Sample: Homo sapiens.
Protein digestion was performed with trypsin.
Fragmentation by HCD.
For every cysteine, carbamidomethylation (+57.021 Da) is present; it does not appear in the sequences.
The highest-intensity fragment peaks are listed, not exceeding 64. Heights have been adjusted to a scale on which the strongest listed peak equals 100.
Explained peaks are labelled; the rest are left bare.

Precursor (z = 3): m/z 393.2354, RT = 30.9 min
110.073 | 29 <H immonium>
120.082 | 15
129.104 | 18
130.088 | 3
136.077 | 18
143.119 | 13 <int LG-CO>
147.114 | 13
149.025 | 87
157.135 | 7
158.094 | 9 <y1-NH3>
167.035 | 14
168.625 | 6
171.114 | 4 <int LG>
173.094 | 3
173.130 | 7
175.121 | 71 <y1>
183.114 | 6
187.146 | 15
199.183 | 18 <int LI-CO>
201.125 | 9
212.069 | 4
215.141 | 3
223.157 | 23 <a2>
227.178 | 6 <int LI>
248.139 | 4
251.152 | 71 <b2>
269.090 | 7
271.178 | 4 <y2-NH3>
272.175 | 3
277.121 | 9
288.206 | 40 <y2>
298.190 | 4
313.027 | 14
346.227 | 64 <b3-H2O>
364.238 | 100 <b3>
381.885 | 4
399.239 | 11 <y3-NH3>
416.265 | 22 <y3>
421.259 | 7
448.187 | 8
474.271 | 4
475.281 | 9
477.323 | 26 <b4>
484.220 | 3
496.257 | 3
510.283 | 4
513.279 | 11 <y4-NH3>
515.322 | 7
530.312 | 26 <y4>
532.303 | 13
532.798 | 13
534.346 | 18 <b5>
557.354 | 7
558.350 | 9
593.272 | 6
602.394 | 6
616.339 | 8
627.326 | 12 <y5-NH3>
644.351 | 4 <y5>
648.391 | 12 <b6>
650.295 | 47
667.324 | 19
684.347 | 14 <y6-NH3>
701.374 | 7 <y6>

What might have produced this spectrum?
1) HLILGNNQIR [0.99]